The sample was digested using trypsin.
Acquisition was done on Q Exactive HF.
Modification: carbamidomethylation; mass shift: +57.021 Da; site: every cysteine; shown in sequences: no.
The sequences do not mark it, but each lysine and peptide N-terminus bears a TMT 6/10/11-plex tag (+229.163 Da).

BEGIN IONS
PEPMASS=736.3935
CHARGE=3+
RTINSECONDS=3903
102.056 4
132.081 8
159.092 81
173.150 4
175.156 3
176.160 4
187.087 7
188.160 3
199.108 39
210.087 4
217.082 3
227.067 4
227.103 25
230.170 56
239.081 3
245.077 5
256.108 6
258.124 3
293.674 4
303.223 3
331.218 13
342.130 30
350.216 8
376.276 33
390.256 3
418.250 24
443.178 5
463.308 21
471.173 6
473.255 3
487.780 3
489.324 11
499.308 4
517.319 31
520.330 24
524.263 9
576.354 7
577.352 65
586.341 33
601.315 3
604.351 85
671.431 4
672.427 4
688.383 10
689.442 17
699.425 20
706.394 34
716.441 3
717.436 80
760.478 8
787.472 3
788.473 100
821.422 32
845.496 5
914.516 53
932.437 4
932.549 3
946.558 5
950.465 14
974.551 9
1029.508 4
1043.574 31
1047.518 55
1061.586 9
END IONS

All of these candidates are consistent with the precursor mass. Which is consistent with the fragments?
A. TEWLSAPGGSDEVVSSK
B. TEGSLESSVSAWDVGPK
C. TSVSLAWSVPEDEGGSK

Option C. A count of matched b and y ions gives 3 for A, 2 for B and 17 for C.

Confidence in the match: firm, 99%
Matched peaks: 102.056 -> Imm-E | 159.092 -> Imm-W | 199.108 -> PE-28 internal | 217.082 -> ED-28 internal | 227.067 -> ED-18 internal | 227.103 -> PE internal | 230.170 -> tag ion | 245.077 -> ED internal | 258.124 -> AW internal | 303.223 -> a1 | 331.218 -> b1 | 342.130 -> PED internal | 376.276 -> y1 | 390.256 -> a2 | 418.250 -> b2 | 463.308 -> y2 | 471.173 -> PEDE internal | 489.324 -> a3 | 499.308 -> b3-18 | 517.319 -> b3 | 520.330 -> y3 | 524.263 -> y8^2 | 576.354 -> a4 | 577.352 -> y4 | 586.341 -> b4-18 | 604.351 -> b4 | 688.383 -> y5-18 | 689.442 -> a5 | 699.425 -> b5-18 | 706.394 -> y5 | 717.436 -> b5 | 760.478 -> a6 | 788.473 -> b6 | 821.422 -> y6 | 946.558 -> a7 | 950.465 -> y7 | 974.551 -> b7 | 1029.508 -> y8-18 | 1043.574 -> b8-18 | 1047.518 -> y8 | 1061.586 -> b8